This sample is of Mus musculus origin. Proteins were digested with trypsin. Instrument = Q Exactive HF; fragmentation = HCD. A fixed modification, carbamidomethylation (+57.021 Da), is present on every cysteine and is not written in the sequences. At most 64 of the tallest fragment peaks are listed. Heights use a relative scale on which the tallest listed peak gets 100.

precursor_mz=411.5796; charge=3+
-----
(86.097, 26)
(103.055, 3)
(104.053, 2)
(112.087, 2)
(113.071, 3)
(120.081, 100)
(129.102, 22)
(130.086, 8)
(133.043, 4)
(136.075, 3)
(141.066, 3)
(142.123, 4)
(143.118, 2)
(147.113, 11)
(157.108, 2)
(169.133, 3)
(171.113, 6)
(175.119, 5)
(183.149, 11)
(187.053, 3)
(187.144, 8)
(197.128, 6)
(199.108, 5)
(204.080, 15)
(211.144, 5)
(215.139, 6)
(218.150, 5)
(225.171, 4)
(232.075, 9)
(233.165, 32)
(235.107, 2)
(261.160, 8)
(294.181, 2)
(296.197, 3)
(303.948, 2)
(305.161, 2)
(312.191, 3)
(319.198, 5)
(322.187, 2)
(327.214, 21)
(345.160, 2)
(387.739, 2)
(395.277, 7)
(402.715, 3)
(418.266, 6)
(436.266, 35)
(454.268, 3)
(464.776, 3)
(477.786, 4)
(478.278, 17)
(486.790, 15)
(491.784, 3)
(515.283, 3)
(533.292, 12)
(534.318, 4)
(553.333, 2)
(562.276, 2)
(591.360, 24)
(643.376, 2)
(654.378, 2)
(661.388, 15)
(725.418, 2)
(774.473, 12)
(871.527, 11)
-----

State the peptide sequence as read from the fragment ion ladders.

The precursor ion at m/z 411.5796 carries charge 3+, so its neutral mass is 1231.717 Da.

y series, C-terminal residue first, counted from water plus a proton (19.018):
y1 147.113: +128.095 = K
y2 218.150: +71.037 = A
y3 319.198: +101.048 = T
y4 418.266: +99.068 = V
y5 533.292: +115.026 = D
y6 661.388: +128.096 = K
y7 774.473: +113.085 = L/I
y8 871.527: +97.054 = P
Last y ion to whole peptide (MH+): 361.20 = residues not identified by this step

Partial sequence: (361.20 Da)PLKDVTAK. Mass does not tell L from I, so L stands for either.

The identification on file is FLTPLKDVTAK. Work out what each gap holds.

- FLT: calculated 361.200, observed 361.20
Its calculated mass is 1231.718 Da, and the precursor gives 1231.717.

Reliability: 0.99
Peak assignments: 86.097 is immonium L/I, 120.081 is immonium F, 129.102 is y1-H2O, 130.086 is y1-NH3, 147.113 is y1, 171.113 is internal TP-CO, 183.149 is internal PL-CO, 187.144 is internal LT-CO, 197.128 is internal LT-H2O, 199.108 is internal TP, 211.144 is internal PL, 215.139 is internal LT, 218.150 is y2, 233.165 is a2, 261.160 is b2, 294.181 is internal LTP-H2O, 312.191 is internal LTP, 319.198 is y3, 387.739 is y7++, 418.266 is y4, 436.266 is y8++, 454.268 is internal PLKD, 477.786 is y9-H2O++, 478.278 is y9-NH3++, 486.790 is y9++, 515.283 is y5-H2O, 533.292 is y5, 553.333 is internal PLKDV, 643.376 is y6-H2O, 654.378 is internal PLKDVT, 661.388 is y6, 774.473 is y7, 871.527 is y8